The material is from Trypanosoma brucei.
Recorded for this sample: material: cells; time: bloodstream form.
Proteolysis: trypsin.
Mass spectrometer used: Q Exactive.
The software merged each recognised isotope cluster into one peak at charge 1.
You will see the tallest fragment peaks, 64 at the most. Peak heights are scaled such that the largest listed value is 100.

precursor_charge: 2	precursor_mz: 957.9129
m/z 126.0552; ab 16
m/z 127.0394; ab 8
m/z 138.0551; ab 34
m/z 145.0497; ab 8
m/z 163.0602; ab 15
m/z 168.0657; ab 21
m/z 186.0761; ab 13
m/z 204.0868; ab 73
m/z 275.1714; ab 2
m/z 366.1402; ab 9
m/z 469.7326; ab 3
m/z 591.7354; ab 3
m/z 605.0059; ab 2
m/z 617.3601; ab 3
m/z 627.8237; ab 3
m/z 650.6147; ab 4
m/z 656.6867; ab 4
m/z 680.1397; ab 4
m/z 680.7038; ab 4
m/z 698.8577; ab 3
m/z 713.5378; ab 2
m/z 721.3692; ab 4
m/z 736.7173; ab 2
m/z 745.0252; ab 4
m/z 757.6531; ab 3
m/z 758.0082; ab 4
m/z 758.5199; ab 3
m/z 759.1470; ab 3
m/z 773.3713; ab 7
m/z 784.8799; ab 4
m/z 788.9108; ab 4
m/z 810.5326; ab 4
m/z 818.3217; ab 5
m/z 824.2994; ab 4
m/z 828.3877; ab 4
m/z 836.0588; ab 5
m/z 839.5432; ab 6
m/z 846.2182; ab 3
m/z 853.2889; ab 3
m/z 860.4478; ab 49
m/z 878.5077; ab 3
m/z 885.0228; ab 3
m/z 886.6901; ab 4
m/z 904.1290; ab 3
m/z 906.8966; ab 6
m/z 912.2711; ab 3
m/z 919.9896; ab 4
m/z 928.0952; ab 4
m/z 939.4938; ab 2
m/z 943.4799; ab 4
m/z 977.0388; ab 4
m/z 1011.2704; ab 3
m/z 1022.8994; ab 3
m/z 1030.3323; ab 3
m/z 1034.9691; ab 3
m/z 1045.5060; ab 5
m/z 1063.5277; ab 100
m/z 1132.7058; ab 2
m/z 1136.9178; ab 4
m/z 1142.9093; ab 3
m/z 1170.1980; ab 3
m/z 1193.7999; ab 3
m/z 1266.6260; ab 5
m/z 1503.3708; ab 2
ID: N[Glycan:HexNAc2Hex4]ETAGIAGK [very likely]
Chemical formula: C75H127N13O44
Bond coverage: 2 of 8
Protein: Variant surface glycoprotein MITAT 1.2 (P26332)
Taxon: Trypanosoma brucei
Neutral mass: 1913.811 Da
Order not fixed by the main ion series: N1-E2, T3-I6, A7-K9
Fragment matches: 1063.5277 Y1+, 204.0868 ox HexNAc, 860.4478 Y0+, 138.0551 ox HexNAc fragment, 168.0657 ox HexNAc-2H2O, 186.0761 ox HexNAc-H2O, 366.1402 ox HexHexNAc, 1266.6260 Y2+, 617.3601 y7+, 275.1714 y3+